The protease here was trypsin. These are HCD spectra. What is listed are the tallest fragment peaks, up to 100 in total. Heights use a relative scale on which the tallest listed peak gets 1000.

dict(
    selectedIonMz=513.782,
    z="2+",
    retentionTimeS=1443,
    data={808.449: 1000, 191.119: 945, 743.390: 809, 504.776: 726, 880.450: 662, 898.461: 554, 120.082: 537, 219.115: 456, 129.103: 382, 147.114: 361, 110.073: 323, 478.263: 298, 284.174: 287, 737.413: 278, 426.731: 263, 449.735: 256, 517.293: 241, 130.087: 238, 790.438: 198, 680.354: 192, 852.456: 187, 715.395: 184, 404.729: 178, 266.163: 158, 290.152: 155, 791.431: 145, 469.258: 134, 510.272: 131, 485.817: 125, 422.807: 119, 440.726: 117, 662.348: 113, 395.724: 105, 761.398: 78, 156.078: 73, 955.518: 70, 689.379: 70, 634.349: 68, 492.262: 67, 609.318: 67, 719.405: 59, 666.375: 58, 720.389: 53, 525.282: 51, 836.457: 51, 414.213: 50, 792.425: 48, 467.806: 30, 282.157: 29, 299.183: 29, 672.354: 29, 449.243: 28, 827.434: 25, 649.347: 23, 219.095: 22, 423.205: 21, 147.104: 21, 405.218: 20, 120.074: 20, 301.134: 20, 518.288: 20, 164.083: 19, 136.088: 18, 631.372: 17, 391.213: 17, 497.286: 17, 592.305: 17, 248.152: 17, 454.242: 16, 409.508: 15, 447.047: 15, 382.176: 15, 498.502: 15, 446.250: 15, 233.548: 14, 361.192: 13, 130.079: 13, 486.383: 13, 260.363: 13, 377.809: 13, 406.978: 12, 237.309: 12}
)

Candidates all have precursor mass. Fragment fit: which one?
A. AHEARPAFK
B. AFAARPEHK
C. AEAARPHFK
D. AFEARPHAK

Best fit: B
Matched b and y ions stand at 6 for A, 16 for B, 5 for C and 9 for D.

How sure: confident
Peak assignments: y7 808.449, a2 191.119, b7 743.390, parent-H2O 2+ 504.776, b8 880.450, Imm-F 120.082, b2 219.115, y1-H2O 129.103, y1 147.114, Imm-H 110.073, y8 2+ 478.263, y2 284.174, y6 737.413, b5 517.293, y1-NH3 130.087, y7-H2O 790.438, a8 852.456, a7 715.395, y7 2+ 404.729, y2-H2O 266.163, b3 290.152, y8-H2O 2+ 469.258, y4 510.272, b8 2+ 440.726, y7-H2O 2+ 395.724, y8 955.518, y4-H2O 492.262, y6-H2O 719.405, y5 666.375, y6-NH3 720.389, internal-AAR 299.183, y5-NH3 649.347, internal-ARPE 454.242, b4 361.192